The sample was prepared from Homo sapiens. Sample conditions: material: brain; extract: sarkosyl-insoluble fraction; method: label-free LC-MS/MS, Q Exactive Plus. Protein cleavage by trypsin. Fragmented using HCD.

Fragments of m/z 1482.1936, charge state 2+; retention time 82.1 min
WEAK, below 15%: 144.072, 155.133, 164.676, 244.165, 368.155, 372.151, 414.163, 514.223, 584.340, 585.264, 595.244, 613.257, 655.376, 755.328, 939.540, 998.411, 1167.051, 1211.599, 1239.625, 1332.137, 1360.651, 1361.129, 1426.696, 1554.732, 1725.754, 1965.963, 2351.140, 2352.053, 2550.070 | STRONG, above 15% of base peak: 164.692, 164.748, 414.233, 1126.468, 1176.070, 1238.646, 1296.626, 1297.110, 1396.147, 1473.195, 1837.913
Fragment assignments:
244.165: y2
372.151: b5
414.233: y4
514.223: internal-P[+15.9949]GSQGA
584.340: y6
585.264: a8
595.244: b8-H2O
613.257: b8
655.376: y7
939.540: y10
998.411: b12
1126.468: b14
1167.051: y25-H2O(2+)
1176.070: y25(2+)
1211.599: y26(2+)
1238.646: y13
1296.626: y28(2+)
1332.137: y29(2+)
1360.651: y30(2+)
1396.147: y31(2+)
1426.696: y15
1473.195: precursor-H2O(2+)
1725.754: b20
1837.913: y19
1965.963: y21
2351.140: y25
Top candidate: GDAGAP[+15.9949]GAP[+15.9949]GSQGAP[+15.9949]GLQGMP[+15.9949]GERGAAGLP[+15.9949]GPK
Assignment confidence: 35%
Next best: other - 65%
Precursor neutral mass: 2962.373 Da